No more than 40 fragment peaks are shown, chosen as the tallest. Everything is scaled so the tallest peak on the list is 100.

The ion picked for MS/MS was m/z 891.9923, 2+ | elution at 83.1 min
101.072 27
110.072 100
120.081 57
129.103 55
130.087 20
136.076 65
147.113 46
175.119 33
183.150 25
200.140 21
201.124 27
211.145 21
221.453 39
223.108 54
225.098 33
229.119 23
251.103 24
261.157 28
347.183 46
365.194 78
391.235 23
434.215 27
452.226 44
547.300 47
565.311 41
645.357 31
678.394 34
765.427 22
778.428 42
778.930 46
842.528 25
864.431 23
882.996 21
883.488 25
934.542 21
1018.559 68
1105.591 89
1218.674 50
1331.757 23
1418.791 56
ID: NLHSLISPYIQQLEK, probability 0.99
Modifications: none
Elemental formula: C81H131N21O24
Matched intensity: 73%
Species: Homo sapiens
Precursor neutral mass: 1781.970 Da
Explained peaks: 101.072: Q immonium, 110.072: H immonium, 129.103: y1-18, 130.087: y1-17, 136.076: Y immonium, 147.113: y1, 200.140: a2, 201.124: internal SL, 225.098: internal HS, 347.183: b3-18, 365.194: b3, 434.215: b4-18, 452.226: b4, 547.300: b5-18, 565.311: b5, 645.357: y5, 678.394: b6, 765.427: b7, 778.428: y13(2+), 778.930: y13(2+) iso1, 882.996: precursor-18(2+), 1018.559: y8, 1105.591: y9, 1218.674: y10, 1331.757: y11, 1418.791: y12

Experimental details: Sampled organism(s): Homo sapiens. Digestion of the proteins employed trypsin. Peptide fragmentation: HCD.